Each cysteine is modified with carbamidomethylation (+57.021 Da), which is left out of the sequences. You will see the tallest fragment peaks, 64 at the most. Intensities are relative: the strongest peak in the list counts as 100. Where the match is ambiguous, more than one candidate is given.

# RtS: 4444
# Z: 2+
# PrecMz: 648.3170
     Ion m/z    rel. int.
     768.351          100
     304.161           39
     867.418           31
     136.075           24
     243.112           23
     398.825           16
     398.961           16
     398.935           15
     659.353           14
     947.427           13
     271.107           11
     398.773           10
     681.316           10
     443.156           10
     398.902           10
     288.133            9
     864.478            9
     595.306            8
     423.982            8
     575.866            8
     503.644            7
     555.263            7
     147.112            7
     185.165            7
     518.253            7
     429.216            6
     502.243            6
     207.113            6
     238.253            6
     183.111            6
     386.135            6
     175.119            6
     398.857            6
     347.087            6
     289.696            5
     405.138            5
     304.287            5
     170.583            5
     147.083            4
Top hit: (-17.03)-QGLFVSYVDER (confidence 99%)
Molecular formula: C59H86N14O19
Calculated mass: 1294.6194 Da
Explained intensity: 45%
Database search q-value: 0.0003
Taxon: Schistosoma mansoni
Measured neutral mass: 1294.619 Da
Residues the ladder does not order: Q1-F4, V8-D9
Peak labels:
mz,ion
136.075,immonium Y
175.119,y1
304.161,y2
429.216,b4
518.253,y4
681.316,y5
768.351,y6
867.418,y7

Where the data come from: Sample species: Schistosoma mansoni. Sample conditions: material: esophageal fragment of adult worm; time: adult, 45 days after mouse infection. Digest: trypsin. Data were collected on Q Exactive HF.